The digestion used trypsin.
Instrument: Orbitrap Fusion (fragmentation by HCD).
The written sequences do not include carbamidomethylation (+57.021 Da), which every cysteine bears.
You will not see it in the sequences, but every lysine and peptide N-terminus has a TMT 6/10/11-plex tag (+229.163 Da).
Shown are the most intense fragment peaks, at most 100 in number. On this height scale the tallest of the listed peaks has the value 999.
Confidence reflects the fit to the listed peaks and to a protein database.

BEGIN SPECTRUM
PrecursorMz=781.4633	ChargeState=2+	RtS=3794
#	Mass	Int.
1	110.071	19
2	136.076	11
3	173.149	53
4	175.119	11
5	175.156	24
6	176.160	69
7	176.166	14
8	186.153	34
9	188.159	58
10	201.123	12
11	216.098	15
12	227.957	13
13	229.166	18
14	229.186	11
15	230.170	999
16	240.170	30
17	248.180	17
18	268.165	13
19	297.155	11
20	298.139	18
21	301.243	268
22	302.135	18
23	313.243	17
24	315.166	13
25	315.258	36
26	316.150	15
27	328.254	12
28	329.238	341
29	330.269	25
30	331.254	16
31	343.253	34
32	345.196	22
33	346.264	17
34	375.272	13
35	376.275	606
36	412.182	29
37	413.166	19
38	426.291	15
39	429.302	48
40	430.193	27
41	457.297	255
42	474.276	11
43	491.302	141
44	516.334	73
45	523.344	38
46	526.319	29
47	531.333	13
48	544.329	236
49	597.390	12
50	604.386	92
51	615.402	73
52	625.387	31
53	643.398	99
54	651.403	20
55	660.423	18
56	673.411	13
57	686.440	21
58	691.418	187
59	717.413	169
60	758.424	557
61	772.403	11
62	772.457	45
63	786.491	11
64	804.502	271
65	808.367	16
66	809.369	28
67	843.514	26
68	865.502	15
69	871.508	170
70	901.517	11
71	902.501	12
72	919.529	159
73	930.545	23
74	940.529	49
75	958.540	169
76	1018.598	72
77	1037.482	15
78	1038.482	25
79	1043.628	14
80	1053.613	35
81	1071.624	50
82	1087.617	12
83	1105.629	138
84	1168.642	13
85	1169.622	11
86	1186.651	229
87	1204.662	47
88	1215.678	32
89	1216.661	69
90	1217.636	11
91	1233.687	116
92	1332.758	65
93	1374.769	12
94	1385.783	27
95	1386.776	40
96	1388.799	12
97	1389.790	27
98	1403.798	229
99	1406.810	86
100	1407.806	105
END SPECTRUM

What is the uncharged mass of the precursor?
It is 1560.912 Da, since (m/z − 1.00728) × 2 gives that value.

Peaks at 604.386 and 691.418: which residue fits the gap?
Spacing 87.032 -> serine (S), residue mass 87.032.

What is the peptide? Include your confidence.
VQSVDLSLDK - 99%

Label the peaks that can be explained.
201.123 LS internal | 216.098 QS internal | 230.170 whole tag | 297.155 QSV-H2O internal | 298.139 DLS-H2O internal | 301.243 a1 | 302.135 SVD internal | 315.166 QSV internal | 316.150 DLS internal | 329.238 b1 | 376.275 y1 | 429.302 a2 | 430.193 QSVD internal | 457.297 b2 | 474.276 y2-NH3 | 491.302 y2 | 516.334 a3 | 526.319 b3-H2O | 544.329 b3 | 604.386 y3 | 615.402 a4 | 625.387 b4-H2O | 643.398 b4 | 673.411 y4-H2O | 691.418 y4 | 758.424 b5 | 772.457 precursor-H2O^2 | 786.491 y5-H2O | 804.502 y5 | 843.514 a6 | 871.508 b6 | 901.517 y6-H2O | 902.501 y6-NH3 | 919.529 y6 | 930.545 a7 | 940.529 b7-H2O | 958.540 b7 | 1018.598 y7 | 1043.628 a8 | 1053.613 b8-H2O | 1071.624 b8 | 1087.617 y8-H2O | 1105.629 y8 | 1168.642 b9-H2O | 1169.622 b9-NH3 | 1186.651 b9 | 1215.678 y9-H2O | 1216.661 y9-NH3 | 1233.687 y9

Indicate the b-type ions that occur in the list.
b1, b2, b3, b4, b5, b6, b7, b8 and b9.

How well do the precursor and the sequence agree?
The calculated m/z is 781.4637, so the error is -0.5 ppm.